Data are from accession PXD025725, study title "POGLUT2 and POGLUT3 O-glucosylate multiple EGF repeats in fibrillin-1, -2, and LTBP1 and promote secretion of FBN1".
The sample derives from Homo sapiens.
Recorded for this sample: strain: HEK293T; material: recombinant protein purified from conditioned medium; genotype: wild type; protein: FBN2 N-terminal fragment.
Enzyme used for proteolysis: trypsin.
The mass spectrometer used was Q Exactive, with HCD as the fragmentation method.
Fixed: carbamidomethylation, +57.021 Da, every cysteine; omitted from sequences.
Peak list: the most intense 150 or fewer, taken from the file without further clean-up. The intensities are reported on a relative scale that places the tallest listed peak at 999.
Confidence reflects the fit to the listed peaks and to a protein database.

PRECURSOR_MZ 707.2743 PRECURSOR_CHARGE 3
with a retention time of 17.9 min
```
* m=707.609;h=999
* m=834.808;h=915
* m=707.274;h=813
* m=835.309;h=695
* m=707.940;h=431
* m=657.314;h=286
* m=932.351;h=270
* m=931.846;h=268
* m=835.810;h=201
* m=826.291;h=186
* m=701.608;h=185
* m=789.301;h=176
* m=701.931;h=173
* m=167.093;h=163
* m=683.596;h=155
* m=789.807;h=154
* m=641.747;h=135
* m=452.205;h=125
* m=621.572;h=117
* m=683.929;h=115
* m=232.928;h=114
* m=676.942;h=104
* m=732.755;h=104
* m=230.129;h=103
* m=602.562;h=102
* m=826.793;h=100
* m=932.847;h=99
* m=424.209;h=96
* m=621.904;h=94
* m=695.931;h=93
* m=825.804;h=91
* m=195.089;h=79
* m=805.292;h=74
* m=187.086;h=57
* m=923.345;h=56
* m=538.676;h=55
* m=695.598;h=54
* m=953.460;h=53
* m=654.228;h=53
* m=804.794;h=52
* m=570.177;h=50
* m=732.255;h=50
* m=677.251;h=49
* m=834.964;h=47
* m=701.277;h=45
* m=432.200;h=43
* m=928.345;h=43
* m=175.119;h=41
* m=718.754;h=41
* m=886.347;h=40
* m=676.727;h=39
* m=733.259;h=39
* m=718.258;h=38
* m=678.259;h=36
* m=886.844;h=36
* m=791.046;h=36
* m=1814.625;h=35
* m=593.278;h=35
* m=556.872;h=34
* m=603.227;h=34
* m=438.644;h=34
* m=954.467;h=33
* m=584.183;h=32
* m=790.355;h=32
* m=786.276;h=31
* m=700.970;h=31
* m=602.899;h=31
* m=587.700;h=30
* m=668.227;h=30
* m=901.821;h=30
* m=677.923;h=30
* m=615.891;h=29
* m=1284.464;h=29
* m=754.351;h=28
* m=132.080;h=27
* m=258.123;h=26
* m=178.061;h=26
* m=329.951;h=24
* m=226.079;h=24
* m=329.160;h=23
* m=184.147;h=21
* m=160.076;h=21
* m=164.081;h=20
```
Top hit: AWGHPCEMCPAQPQPCR and a calcium ion in place of two protons (+37.947 Da), position not fixed by the fragments (prob. 90%)
From protein: Fibrillin-2 (FBN2, P35556)
Observed mass: 2118.801 Da
Explained peaks: 167.093 internal GH-CO, 175.119 y1, 195.089 internal GH, 230.129 a2, 258.123 b2, 329.160 y5++, 424.209 a4, 432.200 y3, 438.644 b7++, 452.205 b4, 584.183 b9++, 602.562 y14+++, 602.899 y14+++ isotope, 603.227 y14+++ 2nd isotope, 657.314 y5, 668.227 b11++, 683.596 y16+++, 683.929 y16+++ isotope, 701.277 parent-H2O+++, 707.274 parent+++, 707.609 parent+++ isotope, 707.940 parent+++ 2nd isotope, 732.255 b12++, 786.276 y12++, 825.804 y13-H2O++, 826.291 y13-NH3++, 826.793 y13-NH3++ isotope, 834.808 y13++, 835.309 y13++ isotope, 835.810 y13++ 2nd isotope, 923.345 y15-NH3++, 931.846 y15++, 932.351 y15++ isotope, 932.847 y15++ 2nd isotope, 953.460 y8, 954.467 y8 isotope